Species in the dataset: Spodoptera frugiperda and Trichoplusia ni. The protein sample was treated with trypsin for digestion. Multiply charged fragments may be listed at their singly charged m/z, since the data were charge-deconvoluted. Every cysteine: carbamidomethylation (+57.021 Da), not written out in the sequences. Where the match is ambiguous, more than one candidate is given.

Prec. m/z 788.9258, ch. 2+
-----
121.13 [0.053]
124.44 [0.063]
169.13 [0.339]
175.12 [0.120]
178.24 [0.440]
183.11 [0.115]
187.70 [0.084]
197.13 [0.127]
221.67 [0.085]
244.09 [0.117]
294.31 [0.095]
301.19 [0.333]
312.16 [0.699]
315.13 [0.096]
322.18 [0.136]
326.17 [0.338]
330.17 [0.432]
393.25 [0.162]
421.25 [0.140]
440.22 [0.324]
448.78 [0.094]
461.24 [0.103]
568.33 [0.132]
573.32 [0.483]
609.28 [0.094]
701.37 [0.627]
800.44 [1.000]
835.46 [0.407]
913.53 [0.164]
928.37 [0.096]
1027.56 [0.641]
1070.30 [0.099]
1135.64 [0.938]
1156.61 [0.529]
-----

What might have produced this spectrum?
(pyro)-QLPVENIVQGNNLR
Confidence: 99%
Other candidates: none close

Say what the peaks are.
175.12 is y_1+, 197.13 is a_2+, 244.09 is int. EN, 322.18 is b_3+, 326.17 is int. PVE, 393.25 is a_4+, 421.25 is b_4+, 440.22 is int. PVEN, 573.32 is y_5+, 701.37 is y_6+, 800.44 is y_7+, 913.53 is y_8+, 1027.56 is y_9+, 1156.61 is y_10+

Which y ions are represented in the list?
y1, y5, y6, y7, y8, y9 and y10.

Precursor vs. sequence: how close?
m/z (calc) = 788.9257; error = +0.1 ppm.

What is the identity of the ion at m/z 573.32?
m/z: 573.32 | Ion: y_5+ | Description: the last 5 residues (GNNLR), charge 1+